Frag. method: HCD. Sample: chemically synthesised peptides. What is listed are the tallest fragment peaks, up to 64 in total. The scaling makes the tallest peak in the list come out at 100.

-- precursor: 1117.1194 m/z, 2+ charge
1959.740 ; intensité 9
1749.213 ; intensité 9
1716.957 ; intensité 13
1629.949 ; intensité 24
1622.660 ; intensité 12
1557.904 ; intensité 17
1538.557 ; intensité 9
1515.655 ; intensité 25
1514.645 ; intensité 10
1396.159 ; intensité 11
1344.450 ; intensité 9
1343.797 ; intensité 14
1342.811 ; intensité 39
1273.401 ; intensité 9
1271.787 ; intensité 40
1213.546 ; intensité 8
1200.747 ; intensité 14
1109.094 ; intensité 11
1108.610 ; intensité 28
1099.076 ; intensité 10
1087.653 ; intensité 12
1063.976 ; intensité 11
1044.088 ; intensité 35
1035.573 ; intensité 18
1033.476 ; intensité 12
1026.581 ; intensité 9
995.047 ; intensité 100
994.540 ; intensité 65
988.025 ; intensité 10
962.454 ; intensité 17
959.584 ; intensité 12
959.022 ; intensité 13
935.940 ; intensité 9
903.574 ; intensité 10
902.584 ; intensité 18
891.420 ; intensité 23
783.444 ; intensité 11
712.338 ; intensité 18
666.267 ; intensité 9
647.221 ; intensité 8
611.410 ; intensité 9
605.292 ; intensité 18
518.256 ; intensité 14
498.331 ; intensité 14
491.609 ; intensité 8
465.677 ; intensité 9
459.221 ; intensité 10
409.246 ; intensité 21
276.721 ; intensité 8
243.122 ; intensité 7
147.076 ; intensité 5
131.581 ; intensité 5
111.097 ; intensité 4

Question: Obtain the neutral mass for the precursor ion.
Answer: Neutral mass = 2 × (m/z − 1.00728) = 2232.224 Da.

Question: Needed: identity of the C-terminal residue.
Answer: Residue: glutamine (Q).

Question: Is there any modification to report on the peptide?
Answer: No, there is none to report.

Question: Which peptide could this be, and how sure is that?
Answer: INVIVHLLGQLAAGSAASSNAVQ
Confidence: 0.99
Other candidates: nothing close

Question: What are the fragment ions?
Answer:
147.076 → y1 +Q
518.256 → y5
605.292 → y6 +S
891.420 → y10
962.454 → y11 +A
1033.476 → y12 +A
902.584 → b8
1087.653 → b10 +GQ
1200.747 → b11 +L
1271.787 → b12 +A
1342.811 → b13 +A
1557.904 → b16 +GSA
959.022 → b20++
994.540 → b21++ +A
1044.088 → b22++ +V
995.047 → y21-NH3++
1035.573 → b22-NH3++
1108.610 → prec-NH3++

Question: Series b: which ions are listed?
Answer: b8, b10, b11, b12, b13, b16, b20, b21 and b22.

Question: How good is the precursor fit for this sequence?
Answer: Theoretical m/z 1117.1186; mass error +0.7 ppm.